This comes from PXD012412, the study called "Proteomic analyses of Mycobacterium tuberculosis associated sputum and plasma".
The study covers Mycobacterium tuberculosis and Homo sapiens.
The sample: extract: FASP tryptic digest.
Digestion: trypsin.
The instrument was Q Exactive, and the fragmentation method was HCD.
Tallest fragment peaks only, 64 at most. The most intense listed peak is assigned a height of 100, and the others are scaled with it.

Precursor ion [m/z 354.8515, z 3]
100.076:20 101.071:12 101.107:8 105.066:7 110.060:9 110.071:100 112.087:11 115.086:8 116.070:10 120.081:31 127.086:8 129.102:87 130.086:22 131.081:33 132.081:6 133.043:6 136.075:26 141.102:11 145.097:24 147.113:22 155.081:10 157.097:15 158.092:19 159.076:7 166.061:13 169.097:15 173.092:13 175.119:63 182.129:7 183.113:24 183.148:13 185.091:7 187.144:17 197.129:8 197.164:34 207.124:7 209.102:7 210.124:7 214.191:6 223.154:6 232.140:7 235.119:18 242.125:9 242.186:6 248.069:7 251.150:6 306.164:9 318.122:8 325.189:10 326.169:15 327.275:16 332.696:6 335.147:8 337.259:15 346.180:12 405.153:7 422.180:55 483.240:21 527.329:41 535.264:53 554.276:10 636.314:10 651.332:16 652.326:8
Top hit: SPLNPAHNGR
Match confidence: high
Alternative assignments: none close
Elemental formula: C44H71N17O14
Precursor mass error: -3.7 ppm
Backbone bonds with an ion: 7 of 9
Source protein: Mucin-5B (MUC5B, Q9HC84)
Location: 66-75
Taxon: Homo sapiens
Precursor neutral mass: 1061.533 Da
Order not fixed by the main ion series: S1-P2, L3-N4
Explained peaks: immonium H = 110.071 | y1 = 175.119 | y4 = 483.240 | y1-NH3 = 158.092 | y6 = 651.332 | a2 = 157.097 | y6(2+) = 326.169 | y3 = 346.180 | immonium R-NH3 = 112.087 | y5 = 554.276 | internal PLN = 325.189 | y4(2+) = 242.125 | b2 = 185.091 | y2 = 232.140